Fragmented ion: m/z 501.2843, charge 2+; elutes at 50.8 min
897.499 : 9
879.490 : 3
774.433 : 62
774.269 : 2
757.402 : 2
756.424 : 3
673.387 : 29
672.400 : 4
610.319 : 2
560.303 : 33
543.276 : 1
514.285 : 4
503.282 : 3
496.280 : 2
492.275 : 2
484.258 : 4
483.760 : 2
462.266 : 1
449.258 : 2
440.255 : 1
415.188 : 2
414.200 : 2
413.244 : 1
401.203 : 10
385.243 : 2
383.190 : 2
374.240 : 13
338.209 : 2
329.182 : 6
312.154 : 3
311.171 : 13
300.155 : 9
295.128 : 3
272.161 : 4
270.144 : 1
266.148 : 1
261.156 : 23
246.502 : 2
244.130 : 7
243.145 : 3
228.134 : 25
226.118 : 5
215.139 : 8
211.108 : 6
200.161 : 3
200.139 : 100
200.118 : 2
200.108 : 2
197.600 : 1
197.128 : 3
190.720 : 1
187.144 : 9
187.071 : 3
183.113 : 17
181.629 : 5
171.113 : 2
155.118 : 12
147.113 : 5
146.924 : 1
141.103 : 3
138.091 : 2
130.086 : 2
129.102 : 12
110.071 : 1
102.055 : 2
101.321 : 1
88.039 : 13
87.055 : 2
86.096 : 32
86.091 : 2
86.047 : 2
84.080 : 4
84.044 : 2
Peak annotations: y1 (147.113) | y2 (261.156) | y3 (374.240) | y4 (503.282) | y5 (560.303) | y6 (673.387) | y7 (774.433) | b2 (228.134) | b3 (329.182) | y1-H2O (129.102) | y1-NH3 (130.086) | y2-H2O (243.145) | y2-NH3 (244.130) | y5-NH3 (543.276) | y7-H2O (756.424) | y7-NH3 (757.402) | b2-NH3 (211.108) | b3-H2O (311.171) | b3-NH3 (312.154) | b6-H2O (610.319) | a1 (87.055) | a2 (200.139) | parent-H2O^2 (492.275) | internal LG (171.113) | internal GE (187.071) | internal LT-CO (187.144) | internal LT-H2O (197.128) | internal LT (215.139) | internal TLG (272.161) | internal LGE (300.155) | internal LTLG (385.243) | internal TLGE (401.203) | internal GEIN (414.200) | immonium E-H2O (84.044) | immonium K-NH3 (84.080) | immonium L/I (86.096) | immonium E (102.055)
First choice: NLTLGEINK
Estimated confidence: 99%
Modifications: none | Elemental formula: C43H76N12O15 | Calculated mass: 1000.5553 Da | Error: -1.3 ppm | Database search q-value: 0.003 | Cleavage: one end was not made by the enzyme | Residues the ladder does not order: N1-L2

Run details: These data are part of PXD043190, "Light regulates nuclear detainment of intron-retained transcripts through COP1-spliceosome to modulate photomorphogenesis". The sample under study is from Arabidopsis thaliana. The sample: genotype: DCS1 overexpression (YFP tag); treatment: immunoprecipitation bait DCS1 (YFP tag). Cleavage enzyme: trypsin. Precursors were fragmented using HCD; instrument: Orbitrap Fusion.